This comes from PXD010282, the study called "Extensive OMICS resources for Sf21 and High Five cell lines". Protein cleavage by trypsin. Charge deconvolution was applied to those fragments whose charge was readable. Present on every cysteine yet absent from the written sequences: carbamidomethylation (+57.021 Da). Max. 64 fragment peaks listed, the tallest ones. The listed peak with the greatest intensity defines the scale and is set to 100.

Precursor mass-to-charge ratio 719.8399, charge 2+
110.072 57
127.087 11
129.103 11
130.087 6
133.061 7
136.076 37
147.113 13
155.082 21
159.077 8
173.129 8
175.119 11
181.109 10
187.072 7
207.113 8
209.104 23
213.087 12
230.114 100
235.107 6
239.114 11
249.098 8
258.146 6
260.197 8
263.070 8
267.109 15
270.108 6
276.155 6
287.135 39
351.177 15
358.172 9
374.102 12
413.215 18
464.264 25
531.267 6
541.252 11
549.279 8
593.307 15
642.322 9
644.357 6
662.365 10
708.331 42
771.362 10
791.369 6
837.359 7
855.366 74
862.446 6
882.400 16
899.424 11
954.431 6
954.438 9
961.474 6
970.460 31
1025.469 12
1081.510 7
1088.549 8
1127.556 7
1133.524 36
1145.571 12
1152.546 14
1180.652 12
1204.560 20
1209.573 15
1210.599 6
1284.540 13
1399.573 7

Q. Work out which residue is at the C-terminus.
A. N = asparagine.

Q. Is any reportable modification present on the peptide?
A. Yes. To report: oxidation on M9.

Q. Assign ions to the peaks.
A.
* 133.061 = y1 +N
* 230.114 = y2 +P
* 287.135 = y3 +G
* 358.172 = y4 +A
* 239.114 = b2 +HT
* 549.279 = b6
* 662.365 = b7 +L
* 1081.510 = b11
* 1152.546 = b12 +A
* 1209.573 = b13 +G
* 213.087 = y2-17
* 270.108 = y3-17
* 531.267 = b6-18
* 644.357 = b7-18
* 1088.549 = b12-64
* 1145.571 = b13-64
* 110.072 = imm(H)

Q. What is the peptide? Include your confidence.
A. HTGPGVLSM(ox)ANAGPN
Confidence in the match: 0.99

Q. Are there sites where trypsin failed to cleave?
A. There are none.

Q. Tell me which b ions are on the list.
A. b2, b6, b7, b11, b12 and b13.

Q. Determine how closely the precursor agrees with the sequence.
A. By calculation the m/z is 719.8408, which means an error of -1.3 ppm.

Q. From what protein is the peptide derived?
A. Peptidyl-prolyl cis-trans isomerase (LOC118268330, A0A2H1V328, Spodoptera frugiperda), residues 92 to 106 (not unique: other genes encoding it, 1).